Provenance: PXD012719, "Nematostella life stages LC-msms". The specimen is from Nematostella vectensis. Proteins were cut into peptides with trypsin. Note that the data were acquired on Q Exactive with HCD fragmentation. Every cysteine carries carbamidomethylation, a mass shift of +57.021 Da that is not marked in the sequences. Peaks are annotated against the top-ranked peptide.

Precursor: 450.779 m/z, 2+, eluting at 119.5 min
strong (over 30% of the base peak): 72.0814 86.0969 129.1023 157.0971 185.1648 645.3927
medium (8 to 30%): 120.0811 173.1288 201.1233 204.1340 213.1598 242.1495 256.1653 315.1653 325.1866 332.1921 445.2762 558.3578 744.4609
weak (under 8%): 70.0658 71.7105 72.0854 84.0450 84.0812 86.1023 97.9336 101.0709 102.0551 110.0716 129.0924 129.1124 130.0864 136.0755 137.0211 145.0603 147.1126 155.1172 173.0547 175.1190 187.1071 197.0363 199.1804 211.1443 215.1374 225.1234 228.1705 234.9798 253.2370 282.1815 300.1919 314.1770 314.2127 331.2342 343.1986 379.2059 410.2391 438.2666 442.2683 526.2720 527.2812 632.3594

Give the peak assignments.
y1 +K (147.1126), y2 +G (204.1340), y3 +Q (332.1921), y4 +I (445.2762), y5 +I (558.3578), y6 +S (645.3927), y7 +V (744.4609), b1 +(+43.01)-L (157.0971), b2 +V (256.1653), b3 +S (343.1986), y1-17 (130.0864), y2-17 (187.1071), y3-17 (315.1653), b3-18 (325.1866), b4-18 (438.2666), a1 (129.1023), a2 (228.1705), prec-17^2 (442.2683), internal SI-28 (173.1288), internal SI (201.1233), internal IQ (242.1495), internal VSI-18 (282.1815), internal VSI (300.1919), immonium V (72.0814), immonium Q-17 (84.0450), immonium K-17 (84.0812), immonium L/I (86.0969), immonium Q (101.0709)

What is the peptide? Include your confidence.
(+43.01)-LVSIIQGK
Confidence in the match: fairly confident

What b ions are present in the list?
b1, b2 and b3.

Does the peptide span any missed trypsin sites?
None were missed.